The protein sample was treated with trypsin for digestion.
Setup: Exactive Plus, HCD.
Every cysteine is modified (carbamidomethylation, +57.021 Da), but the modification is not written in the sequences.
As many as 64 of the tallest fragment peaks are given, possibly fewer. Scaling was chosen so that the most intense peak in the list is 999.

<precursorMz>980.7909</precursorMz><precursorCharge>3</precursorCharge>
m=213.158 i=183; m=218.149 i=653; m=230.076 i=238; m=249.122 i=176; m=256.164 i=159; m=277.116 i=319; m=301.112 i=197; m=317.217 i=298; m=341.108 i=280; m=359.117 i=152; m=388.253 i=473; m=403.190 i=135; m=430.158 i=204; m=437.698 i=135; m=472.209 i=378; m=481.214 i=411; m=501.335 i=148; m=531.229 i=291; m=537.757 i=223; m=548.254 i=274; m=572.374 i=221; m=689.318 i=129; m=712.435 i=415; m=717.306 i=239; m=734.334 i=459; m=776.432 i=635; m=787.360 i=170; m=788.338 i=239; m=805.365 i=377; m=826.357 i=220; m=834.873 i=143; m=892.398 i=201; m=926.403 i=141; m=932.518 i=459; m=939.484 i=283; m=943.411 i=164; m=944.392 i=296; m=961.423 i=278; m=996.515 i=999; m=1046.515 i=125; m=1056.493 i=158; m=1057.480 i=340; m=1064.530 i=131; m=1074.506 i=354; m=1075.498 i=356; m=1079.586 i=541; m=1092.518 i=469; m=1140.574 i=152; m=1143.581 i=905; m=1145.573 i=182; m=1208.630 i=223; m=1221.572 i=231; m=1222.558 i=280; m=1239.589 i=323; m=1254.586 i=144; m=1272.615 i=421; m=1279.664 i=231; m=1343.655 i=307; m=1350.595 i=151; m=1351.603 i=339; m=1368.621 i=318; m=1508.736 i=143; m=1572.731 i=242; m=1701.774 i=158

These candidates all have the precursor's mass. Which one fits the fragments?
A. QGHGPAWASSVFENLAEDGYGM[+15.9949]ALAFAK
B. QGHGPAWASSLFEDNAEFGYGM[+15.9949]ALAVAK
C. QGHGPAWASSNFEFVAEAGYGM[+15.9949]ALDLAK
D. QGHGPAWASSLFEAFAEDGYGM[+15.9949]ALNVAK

Answer B: QGHGPAWASSLFEDNAEFGYGM[+15.9949]ALAVAK. Looking at matched b and y ions, we get 6 for A, 22 for B, 7 for C and 12 for D.

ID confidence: very strong
Ion assignments: 218.149 y2 | 230.076 internal DN | 249.122 internal FE-CO | 256.164 internal ALA | 277.116 internal FE | 301.112 internal DNA | 317.217 y3 | 341.108 internal EDN-H2O | 359.117 internal EDN | 388.253 y4 | 403.190 b8 2+ | 430.158 internal EDNA | 437.698 b9-H2O 2+ | 481.214 b10-H2O 2+ | 501.335 y5 | 531.229 b6-NH3 | 537.757 b11-H2O 2+ | 548.254 b6 | 572.374 y6 | 712.435 y8-CH4SO | 717.306 b7-NH3 | 734.334 b7 | 776.432 y8 | 787.360 b8-H2O | 788.338 b8-NH3 | 805.365 b8 | 826.357 b16-NH3 2+ | 834.873 b16 2+ | 892.398 b9 | 932.518 y10-CH4SO | 939.484 y9 | 961.423 b10-H2O | 996.515 y10 | 1074.506 b11-H2O | 1075.498 b11-NH3 | 1079.586 y11-CH4SO | 1092.518 b11 | 1143.581 y11 | 1208.630 y12-CH4SO | 1221.572 b12-H2O | 1222.558 b12-NH3 | 1239.589 b12 | 1272.615 y12 | 1279.664 y13-CH4SO | 1343.655 y13 | 1351.603 b13-NH3 | 1368.621 b13 | 1508.736 y15-CH4SO | 1572.731 y15 | 1701.774 y16